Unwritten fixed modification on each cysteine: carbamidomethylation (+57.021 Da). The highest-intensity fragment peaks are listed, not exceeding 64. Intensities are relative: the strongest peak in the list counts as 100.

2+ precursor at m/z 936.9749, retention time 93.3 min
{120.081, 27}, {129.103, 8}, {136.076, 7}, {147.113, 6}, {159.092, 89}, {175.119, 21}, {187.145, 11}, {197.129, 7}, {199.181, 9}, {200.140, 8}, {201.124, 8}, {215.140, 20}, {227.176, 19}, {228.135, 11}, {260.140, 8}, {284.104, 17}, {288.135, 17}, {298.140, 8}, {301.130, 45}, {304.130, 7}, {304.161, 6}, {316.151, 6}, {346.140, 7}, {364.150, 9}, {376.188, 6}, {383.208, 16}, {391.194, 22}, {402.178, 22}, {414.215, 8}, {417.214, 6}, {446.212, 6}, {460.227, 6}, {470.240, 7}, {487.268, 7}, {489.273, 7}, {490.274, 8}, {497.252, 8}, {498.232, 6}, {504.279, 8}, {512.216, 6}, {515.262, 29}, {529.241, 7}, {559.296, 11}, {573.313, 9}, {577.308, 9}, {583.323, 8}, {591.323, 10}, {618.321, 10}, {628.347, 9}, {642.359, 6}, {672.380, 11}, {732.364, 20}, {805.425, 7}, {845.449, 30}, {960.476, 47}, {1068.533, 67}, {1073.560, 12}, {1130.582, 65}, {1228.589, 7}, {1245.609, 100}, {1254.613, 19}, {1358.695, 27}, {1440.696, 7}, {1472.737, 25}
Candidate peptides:
- ITWNIDGLDLNNLSER (secure, 99%)
Calculated monoisotopic mass: 1871.9377 Da
Share of listed intensity explained: 68%
Backbone bonds with an ion: 14 of 15
Taxon: Homo sapiens
Observed mass: 1871.935 Da
Peak assignments: 159.092 [immonium W], 175.119 [y(1)], 187.145 [a(2)], 197.129 [b(2)-H2O], 200.140 [int. NI-CO], 201.124 [int. LS], 215.140 [b(2)], 228.135 [int. NI], 260.140 [int. TW-CO], 288.135 [int. TW], 301.130 [int. WN], 304.161 [y(2)], 383.208 [b(3)-H2O], 391.194 [y(3)], 402.178 [int. TWN], 414.215 [int. WNI], 487.268 [a(4)], 497.252 [b(4)-H2O], 498.232 [b(4)-NH3], 504.279 [y(4)], 515.262 [b(4)], 529.241 [int. WNID], 618.321 [y(5)], 628.347 [b(5)], 732.364 [y(6)], 845.449 [y(7)], 960.476 [y(8)], 1073.560 [y(9)], 1130.582 [y(10)], 1228.589 [y(11)-NH3], 1245.609 [y(11)], 1358.695 [y(12)], 1472.737 [y(13)]

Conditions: Sample: Homo sapiens. Sample conditions: material: bladder tissue; method: LC-MS/MS, Q Exactive HF. Fragmentation used: HCD.